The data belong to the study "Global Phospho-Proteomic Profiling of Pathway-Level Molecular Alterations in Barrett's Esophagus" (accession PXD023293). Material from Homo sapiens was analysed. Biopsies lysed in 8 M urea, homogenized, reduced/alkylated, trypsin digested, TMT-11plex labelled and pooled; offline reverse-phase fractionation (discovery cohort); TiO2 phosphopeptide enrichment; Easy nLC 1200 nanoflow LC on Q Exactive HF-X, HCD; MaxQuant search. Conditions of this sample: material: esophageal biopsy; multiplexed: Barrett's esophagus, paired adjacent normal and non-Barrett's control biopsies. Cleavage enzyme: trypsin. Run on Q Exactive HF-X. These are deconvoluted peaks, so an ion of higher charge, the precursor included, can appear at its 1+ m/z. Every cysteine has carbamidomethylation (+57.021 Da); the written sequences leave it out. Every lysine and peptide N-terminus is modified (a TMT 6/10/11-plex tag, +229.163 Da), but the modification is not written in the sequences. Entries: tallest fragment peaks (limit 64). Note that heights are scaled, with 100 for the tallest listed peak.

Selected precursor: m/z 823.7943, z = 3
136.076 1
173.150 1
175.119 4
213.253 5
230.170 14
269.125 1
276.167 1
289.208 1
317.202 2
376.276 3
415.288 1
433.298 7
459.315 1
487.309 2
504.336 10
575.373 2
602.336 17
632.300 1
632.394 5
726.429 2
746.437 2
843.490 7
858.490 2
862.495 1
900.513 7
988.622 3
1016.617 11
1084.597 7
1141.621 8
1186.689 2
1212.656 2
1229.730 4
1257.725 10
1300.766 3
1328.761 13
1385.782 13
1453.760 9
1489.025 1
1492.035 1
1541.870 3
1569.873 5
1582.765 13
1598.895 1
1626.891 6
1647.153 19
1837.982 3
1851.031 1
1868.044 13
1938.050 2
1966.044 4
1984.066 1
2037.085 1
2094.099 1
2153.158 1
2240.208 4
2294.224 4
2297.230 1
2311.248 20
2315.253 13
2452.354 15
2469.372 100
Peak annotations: 230.17 (tag ion), 269.13 (GPN internal), 289.21 (a1), 317.20 (b1), 376.28 (y1), 415.29 (y2-H2O), 433.30 (y2), 459.32 (a3), 487.31 (b3), 504.34 (y3), 575.37 (y4), 602.34 (b4), 632.39 (y5), 746.44 (y6), 843.49 (y7), 900.51 (y8), 988.62 (a6), 1016.62 (b6), 1084.60 (y10), 1141.62 (y11), 1186.69 (b8), 1212.66 (y12), 1229.73 (a9), 1257.73 (b9), 1300.77 (a10), 1328.76 (b10), 1385.78 (b11), 1453.76 (y15), 1541.87 (a13), 1569.87 (b13), 1598.90 (a14), 1626.89 (b14), 1837.98 (b16), 1851.03 (y17-NH3), 1868.04 (y17), 1938.05 (a18), 1966.04 (b18), 2037.09 (b19), 2094.10 (b20), 2469.37 (precursor)
First choice: SGLDGKP(+15.99)GAAGPSGPNGAAGK
Certainty: likely
Precursor neutral mass: 2468.361 Da